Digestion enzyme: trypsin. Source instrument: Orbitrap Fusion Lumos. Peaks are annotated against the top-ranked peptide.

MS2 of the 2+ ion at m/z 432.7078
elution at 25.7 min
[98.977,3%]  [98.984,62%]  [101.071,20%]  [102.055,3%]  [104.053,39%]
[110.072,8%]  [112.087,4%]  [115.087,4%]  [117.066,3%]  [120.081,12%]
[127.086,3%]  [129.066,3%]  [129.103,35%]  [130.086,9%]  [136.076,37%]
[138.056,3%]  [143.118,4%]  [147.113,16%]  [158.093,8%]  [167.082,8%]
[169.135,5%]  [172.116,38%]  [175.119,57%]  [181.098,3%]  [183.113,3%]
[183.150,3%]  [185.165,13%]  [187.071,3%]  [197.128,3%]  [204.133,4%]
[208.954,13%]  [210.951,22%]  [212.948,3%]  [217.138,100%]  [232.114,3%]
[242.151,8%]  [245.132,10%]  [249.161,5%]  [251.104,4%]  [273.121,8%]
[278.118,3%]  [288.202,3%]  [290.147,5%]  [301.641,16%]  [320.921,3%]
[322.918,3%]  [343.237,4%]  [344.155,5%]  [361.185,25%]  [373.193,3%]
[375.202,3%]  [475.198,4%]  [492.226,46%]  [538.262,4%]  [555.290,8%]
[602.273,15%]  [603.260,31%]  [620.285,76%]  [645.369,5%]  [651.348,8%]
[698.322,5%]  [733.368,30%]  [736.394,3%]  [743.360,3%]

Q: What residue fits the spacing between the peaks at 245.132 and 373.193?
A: For a gap of 128.061, the match is glutamine (Q), with residue mass 128.059.

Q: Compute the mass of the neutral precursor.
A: 863.401 Da, from (m/z − 1.00728) × 2.

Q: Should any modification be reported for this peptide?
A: No modifications to list.

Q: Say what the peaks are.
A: 175.119 y1, 290.147 y2, 361.185 y3, 492.226 y4, 620.285 y5, 733.368 y6, 245.132 b2, 373.193 b3, 158.093 y1-NH3, 273.121 y2-NH3, 344.155 y3-NH3, 475.198 y4-NH3, 602.273 y5-H2O, 603.260 y5-NH3, 301.641 y5-H2O 2+, 217.138 a2, 187.071 AD internal, 242.151 LQ internal, 101.071 imm. Q, 104.053 imm. M, 112.087 imm. R-NH3

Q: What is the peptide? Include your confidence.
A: MLQMADR
Conf.: 99%
Close rivals: -